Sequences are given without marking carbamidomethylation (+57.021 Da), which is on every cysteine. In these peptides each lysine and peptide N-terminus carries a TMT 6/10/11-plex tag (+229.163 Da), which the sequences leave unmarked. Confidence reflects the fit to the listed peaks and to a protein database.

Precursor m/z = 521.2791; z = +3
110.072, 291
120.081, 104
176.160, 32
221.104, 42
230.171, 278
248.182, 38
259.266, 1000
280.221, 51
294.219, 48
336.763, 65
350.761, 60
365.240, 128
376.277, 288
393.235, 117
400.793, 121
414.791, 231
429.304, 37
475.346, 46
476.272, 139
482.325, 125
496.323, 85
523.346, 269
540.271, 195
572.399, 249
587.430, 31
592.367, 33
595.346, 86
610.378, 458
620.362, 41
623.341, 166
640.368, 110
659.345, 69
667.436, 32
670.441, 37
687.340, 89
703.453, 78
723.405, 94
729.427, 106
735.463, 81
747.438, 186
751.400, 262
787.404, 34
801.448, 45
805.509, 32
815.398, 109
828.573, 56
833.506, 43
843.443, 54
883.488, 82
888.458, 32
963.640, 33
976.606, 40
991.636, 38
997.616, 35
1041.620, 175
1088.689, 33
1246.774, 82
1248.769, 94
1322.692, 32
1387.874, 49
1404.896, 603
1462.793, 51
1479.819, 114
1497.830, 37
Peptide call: YM[Oxidation]FQHSFK (confidence 0.99)
Chemical formula: C68[13C]8H110N14[15N]2O17S
Calculated monoisotopic mass: 1560.8165 Da
Error: -0.6 ppm
Intensity explained: 42%
Cleavages seen: 7 of 7
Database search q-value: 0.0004
Measured neutral mass: 1560.815 Da
Residues whose order the peaks leave open: none
Assignments: 376.277 -> y1 | 523.346 -> y2 | 610.378 -> y3 | 747.438 -> y4 | 393.235 -> b1 | 540.271 -> b2 | 687.340 -> b3 | 815.398 -> b4 | 592.367 -> y3-H2O | 729.427 -> y4-H2O | 476.272 -> b2-CH4SO | 623.341 -> b3-CH4SO | 751.400 -> b4-CH4SO | 888.458 -> b5-CH4SO | 365.240 -> a1 | 659.345 -> a3 | 787.404 -> a4 | 110.072 -> imm. H | 120.081 -> imm. F | 230.171 -> tag ion
Further peaks fit a co-eluting peptide: KLQYPVK, 3+, precursor 521.68. Ions: 475.346 -> y2 | 572.399 -> y3 | 735.463 -> y4 | 828.573 -> b3 | 976.606 -> y6 | 991.636 -> b4 | 1088.689 -> b5

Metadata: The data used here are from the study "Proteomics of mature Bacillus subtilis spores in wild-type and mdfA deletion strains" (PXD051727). Organism: Bacillus subtilis PY79. Sample details: strain: PY79; material: mature spores; extract: high pH reversed-phase peptide fraction; fraction: 7. Protease for the digest: trypsin. MS instrument: Orbitrap Fusion.